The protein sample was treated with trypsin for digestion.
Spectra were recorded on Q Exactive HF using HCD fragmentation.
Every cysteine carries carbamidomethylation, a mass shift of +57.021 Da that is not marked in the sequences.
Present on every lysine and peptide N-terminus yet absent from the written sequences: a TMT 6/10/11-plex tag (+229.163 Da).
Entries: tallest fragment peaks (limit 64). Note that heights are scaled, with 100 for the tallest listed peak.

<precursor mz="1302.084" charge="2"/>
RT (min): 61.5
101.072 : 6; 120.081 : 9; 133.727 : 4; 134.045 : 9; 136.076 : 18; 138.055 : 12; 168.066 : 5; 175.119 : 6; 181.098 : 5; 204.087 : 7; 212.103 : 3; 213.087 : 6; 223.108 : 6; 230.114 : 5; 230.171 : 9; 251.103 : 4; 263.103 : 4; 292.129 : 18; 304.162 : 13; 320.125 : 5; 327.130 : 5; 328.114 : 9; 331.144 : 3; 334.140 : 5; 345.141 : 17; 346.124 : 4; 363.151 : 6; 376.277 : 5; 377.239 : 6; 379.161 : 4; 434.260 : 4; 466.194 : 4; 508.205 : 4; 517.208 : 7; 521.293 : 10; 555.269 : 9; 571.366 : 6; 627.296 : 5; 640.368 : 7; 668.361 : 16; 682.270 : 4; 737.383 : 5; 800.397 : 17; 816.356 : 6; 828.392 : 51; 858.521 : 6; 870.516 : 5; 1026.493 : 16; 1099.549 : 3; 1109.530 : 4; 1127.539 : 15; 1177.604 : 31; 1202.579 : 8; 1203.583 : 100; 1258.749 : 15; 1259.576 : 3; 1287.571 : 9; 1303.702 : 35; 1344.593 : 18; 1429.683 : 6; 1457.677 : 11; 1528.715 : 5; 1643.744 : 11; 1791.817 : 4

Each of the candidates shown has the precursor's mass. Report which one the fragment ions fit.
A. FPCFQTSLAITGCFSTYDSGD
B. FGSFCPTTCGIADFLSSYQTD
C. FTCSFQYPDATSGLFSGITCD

B; FGSFCPTTCGIADFLSSYQTD. Matched b and y ion counts: 2 for A, 15 for B and 3 for C.

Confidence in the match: near certain
Matched peaks:
ion	m/z
imm Q	101.072
imm F	120.081
y1	134.045
imm Y	136.076
whole tag	230.171
int. GSF	292.129
int. CGI	331.144
int. ADF	334.140
y3-H2O	345.141
y3-NH3	346.124
y3	363.151
b1	377.239
int. SYQ	379.161
b2	434.260
int. SSYQ	466.194
y4-H2O	508.205
int. PTTCG	517.208
b3	521.293
a4	640.368
b4	668.361
y6-H2O	682.270
a5	800.397
b5	828.392
b7	1026.493
a8	1099.549
b8-H2O	1109.530
b8	1127.539
y11	1259.576
b9	1287.571
b10	1344.593
a11	1429.683
b11	1457.677
b12	1528.715
b13	1643.744